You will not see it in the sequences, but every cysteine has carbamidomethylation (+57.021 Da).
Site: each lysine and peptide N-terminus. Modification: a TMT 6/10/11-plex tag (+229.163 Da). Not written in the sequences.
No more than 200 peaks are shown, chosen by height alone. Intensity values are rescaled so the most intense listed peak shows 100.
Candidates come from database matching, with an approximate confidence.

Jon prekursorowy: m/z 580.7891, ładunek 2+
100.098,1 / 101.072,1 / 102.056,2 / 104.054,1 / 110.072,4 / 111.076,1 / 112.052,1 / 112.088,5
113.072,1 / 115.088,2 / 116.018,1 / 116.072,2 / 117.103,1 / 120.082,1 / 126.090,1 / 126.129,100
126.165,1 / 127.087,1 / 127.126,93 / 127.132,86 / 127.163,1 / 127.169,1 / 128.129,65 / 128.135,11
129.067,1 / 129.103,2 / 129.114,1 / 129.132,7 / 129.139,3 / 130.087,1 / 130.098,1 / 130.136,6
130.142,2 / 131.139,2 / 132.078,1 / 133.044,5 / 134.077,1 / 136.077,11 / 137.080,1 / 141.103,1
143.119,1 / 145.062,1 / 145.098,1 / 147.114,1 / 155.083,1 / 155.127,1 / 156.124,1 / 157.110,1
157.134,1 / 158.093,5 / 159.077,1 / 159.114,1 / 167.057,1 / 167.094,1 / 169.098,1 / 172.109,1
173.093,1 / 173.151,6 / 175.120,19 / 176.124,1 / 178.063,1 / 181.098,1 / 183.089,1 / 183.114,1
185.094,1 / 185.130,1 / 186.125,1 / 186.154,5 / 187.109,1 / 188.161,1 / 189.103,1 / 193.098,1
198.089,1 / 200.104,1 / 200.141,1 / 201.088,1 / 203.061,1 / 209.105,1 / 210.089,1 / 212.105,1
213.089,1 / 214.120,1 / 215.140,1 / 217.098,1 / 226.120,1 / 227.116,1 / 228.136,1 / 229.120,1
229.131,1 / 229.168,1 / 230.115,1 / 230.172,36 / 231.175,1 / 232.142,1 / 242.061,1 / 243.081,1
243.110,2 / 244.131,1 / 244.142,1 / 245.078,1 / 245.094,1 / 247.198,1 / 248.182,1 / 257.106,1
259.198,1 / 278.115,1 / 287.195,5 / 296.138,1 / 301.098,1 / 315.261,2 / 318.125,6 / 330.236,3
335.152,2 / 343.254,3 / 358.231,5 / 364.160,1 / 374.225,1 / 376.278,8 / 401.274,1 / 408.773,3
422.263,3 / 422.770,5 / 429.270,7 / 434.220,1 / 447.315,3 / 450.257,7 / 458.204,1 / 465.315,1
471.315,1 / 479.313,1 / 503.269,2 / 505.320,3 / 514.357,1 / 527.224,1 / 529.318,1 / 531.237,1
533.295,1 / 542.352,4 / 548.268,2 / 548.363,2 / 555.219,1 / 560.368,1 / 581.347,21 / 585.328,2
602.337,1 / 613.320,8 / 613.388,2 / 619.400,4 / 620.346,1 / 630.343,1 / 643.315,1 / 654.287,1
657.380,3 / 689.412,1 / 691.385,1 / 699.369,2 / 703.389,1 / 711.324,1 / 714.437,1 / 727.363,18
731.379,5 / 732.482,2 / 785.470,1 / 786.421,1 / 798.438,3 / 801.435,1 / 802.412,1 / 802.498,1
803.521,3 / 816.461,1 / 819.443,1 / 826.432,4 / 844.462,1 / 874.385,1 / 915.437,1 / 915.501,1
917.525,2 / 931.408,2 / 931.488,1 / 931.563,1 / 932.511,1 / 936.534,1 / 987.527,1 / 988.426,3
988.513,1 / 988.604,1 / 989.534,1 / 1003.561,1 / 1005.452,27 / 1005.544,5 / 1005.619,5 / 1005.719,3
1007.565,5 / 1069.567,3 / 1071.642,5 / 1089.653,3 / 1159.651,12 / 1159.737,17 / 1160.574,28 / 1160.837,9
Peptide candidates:
1. GYYNVCR	secure
Elemental formula: C48[13C]4H78N13[15N]O14S | Mass error: -0.9 ppm | Explained intensity: 65% | Bonds covered: 6 of 6 | Neutral mass: 1159.564 Da | Peptide ends: one end was not made by the enzyme | Stretches of unproven order: none
What each peak is: 112.088 imm(R-NH3); 126.129 tag reporter; 127.126 tag reporter; 127.132 tag reporter; 128.129 tag reporter; 128.135 tag reporter; 129.114 imm(R); 129.132 tag reporter; 129.139 tag reporter; 130.136 tag reporter; 130.142 tag reporter; 131.139 tag reporter; 133.044 imm(C(cam)); 136.077 imm(Y); 137.080 imm(Y) iso1; 157.110 y1-H2O; 158.093 y1-NH3; 175.120 y1; 176.124 y1 iso1; 230.172 whole tag; 231.175 whole tag iso1; 259.198 a1; 287.195 b1; 318.125 y2-NH3; 335.152 y2; 422.263 a2; 434.220 y3; 450.257 b2; 531.237 y4-NH3; 548.268 y4; 585.328 a3; 613.320 b3; 699.369 a4; 711.324 y5; 727.363 b4; 798.438 a5; 826.432 b5; 874.385 y6; 1160.574 prec

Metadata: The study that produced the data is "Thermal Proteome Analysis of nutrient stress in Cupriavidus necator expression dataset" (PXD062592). The sample comes from Cupriavidus necator H16. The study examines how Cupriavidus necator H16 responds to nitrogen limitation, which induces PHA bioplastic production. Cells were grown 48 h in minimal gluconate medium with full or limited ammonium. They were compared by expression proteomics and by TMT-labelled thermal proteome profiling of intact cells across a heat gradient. Recorded for this sample: strain: H16; material: cells. The peptides result from digestion with trypsin. MS used: Q Exactive. Multiply charged fragments may be listed at their singly charged m/z, since the data were charge-deconvoluted.